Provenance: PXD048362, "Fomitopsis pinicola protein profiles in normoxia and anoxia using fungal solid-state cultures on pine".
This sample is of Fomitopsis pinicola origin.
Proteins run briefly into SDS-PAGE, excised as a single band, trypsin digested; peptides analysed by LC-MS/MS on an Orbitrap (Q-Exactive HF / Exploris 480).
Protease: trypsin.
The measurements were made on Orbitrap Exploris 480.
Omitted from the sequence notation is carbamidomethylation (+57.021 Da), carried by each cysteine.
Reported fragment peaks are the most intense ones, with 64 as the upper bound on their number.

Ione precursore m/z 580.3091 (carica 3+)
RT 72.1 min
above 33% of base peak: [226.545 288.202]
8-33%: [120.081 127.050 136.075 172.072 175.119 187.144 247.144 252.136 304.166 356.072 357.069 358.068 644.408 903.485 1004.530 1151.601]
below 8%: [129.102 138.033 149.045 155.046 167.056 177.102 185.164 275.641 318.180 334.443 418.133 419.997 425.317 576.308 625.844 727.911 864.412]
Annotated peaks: 175.119 [y1 +R], 288.202 [y2 +I], 644.408 [y5 +LKD], 903.485 [y8 +SGD], 1004.530 [y9 +T], 1151.601 [y10 +F], 576.308 [y10 2+], 625.844 [y11 2+ +V], 172.072 [b2 +GN], 155.046 [b2-NH3], 304.166 [int(GFV)], 318.180 [int(IGF)], 120.081 [imm. F]
Peptide matches:
1) GNIGFVFTSGDLKDIR | confident, 99%
Modifications: none; Formula: C78H123N21O24; Calculated monoisotopic mass: 1737.9050 Da; Mass error: +0.3 ppm; Cleavages seen: 8 of 15; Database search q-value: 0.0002; Protein match: 60S acidic ribosomal protein P0 (DAEQUDRAFT_721688, A0A165TLM8); Neutral mass: 1737.905 Da